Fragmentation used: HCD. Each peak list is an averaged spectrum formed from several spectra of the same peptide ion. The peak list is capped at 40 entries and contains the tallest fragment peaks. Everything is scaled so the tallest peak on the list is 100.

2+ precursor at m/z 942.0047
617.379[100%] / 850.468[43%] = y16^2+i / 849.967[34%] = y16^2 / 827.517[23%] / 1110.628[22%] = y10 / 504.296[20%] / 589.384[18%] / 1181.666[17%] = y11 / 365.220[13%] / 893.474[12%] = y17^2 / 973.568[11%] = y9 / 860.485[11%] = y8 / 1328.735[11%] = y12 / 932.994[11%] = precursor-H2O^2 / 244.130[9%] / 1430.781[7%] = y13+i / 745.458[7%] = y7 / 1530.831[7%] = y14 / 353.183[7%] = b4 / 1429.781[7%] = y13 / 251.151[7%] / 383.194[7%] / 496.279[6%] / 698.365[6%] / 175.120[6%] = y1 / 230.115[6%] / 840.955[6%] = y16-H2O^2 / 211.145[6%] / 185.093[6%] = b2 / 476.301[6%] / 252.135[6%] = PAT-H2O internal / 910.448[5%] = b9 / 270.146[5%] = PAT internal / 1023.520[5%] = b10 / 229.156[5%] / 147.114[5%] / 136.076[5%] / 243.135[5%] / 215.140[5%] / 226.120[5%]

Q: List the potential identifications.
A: PSPATTFAHLDATVVLSR, almost certain, 99%